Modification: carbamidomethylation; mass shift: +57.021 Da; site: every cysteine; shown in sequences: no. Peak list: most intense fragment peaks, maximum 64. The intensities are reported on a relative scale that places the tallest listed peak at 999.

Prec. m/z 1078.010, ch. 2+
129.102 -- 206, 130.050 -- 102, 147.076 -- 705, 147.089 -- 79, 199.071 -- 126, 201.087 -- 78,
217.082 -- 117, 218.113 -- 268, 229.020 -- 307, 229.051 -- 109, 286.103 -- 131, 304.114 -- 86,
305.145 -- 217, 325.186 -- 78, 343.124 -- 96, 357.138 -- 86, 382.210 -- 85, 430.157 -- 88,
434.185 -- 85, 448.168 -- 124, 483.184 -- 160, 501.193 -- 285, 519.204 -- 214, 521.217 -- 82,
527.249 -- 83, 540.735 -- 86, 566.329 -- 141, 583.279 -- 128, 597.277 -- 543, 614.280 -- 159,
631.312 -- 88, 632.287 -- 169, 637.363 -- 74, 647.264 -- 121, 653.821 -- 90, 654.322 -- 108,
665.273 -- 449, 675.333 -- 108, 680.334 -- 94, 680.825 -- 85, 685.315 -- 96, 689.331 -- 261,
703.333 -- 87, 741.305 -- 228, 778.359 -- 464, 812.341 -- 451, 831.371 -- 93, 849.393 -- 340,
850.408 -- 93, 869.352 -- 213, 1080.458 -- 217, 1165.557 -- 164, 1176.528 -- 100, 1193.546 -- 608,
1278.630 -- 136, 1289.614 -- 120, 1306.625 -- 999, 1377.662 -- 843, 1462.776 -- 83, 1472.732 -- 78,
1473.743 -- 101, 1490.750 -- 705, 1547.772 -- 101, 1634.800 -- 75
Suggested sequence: KSFCSMAGPNLIAIGSSESAQ
Estimated probability: 0.99
PTMs: only the fixed ones
Elemental formula: C90H147N25O32S2
Monoisotopic mass: 2154.0085 Da
Backbone bonds with an ion: 13 of 20
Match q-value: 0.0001
Protein match: N(G),N(G)-dimethylarginine dimethylaminohydrolase 1 (DDAH1, O94760)
Location: 175-195
Taxon: Homo sapiens
Matched peaks: 1306.625 b12, 1377.662 b13, 1490.750 b14, 147.076 y1, 1193.546 b11, 597.277 b11++, 778.359 y8, 812.341 b7, 665.273 y7, 849.393 y9, 218.113 y2, 689.331 b13++, 741.305 b6, 1080.458 b10, 305.145 y3, 1278.630 a12, 286.103 SSE-H2O internal, 199.071 SE-H2O internal, 647.264 y7-H2O, 1289.614 b12-NH3, 217.082 SE internal, 654.322 b12++ M+1, 130.050 y1-NH3, 1547.772 b15, 1473.743 b14-H2O M+1, 1176.528 b11-NH3, 680.334 b13-H2O++, 653.821 b12++, 540.735 b10++, 304.114 SSE internal, 434.185 y4, 680.825 b13-NH3++, 382.210 GPNL internal, 521.217 y5, 201.087 y2-NH3, 1472.732 b14-H2O, 325.186 PNL internal, 1634.800 b16

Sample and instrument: Source organism: Homo sapiens. The sample: material: frontal cortex; clinical group: Alzheimer's disease. Proteins were proteolysed with Lys-N. Setup: Orbitrap Eclipse, HCD.